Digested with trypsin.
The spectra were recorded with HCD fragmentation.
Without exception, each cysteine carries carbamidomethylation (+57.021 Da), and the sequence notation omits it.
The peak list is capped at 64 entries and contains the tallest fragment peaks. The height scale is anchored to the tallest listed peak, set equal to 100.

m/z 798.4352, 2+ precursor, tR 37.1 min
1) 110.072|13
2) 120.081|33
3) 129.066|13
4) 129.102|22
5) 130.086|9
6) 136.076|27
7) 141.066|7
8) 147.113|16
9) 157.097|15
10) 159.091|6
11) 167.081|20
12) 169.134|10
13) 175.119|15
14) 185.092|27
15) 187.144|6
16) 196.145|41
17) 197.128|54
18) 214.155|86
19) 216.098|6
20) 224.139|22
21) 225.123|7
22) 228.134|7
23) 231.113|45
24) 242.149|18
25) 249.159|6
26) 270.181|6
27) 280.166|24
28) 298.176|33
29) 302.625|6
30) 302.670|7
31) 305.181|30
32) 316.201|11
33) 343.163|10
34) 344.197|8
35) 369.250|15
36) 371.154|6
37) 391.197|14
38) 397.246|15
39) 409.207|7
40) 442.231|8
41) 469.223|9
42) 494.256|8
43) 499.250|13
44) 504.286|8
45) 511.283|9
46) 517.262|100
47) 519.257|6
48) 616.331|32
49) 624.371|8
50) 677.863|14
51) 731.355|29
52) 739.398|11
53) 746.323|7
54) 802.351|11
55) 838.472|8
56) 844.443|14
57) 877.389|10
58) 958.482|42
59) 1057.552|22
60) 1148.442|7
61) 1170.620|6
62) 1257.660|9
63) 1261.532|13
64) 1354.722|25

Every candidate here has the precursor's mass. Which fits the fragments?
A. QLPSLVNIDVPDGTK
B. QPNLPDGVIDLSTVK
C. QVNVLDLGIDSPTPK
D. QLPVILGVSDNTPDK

Best fit: A
For the b and y ions, the match counts are 12 for A, 1 for B, 2 for C and 5 for D.

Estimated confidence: 99%
Fragment ions: 129.102 -> y(1)-H2O, 130.086 -> y(1)-NH3, 147.113 -> y(1), 157.097 -> internal PS-CO, 167.081 -> internal PS-H2O, 169.134 -> internal VP-CO, 185.092 -> internal PS, 197.128 -> internal VP, 214.155 -> a(2), 224.139 -> b(2)-H2O, 225.123 -> b(2)-NH3, 228.134 -> internal NI, 242.149 -> b(2), 280.166 -> internal LPS-H2O, 298.176 -> internal LPS, 305.181 -> y(3), 343.163 -> internal NID, 371.154 -> internal PDGT, 397.246 -> internal PSLV, 409.207 -> b(4)-NH3, 442.231 -> internal VNID, 499.250 -> y(5)-H2O, 511.283 -> internal PSLVN, 517.262 -> y(5), 616.331 -> y(6), 624.371 -> internal PSLVNI, 677.863 -> y(13)++, 731.355 -> y(7), 844.443 -> y(8), 958.482 -> y(9), 1057.552 -> y(10), 1257.660 -> y(12), 1354.722 -> y(13)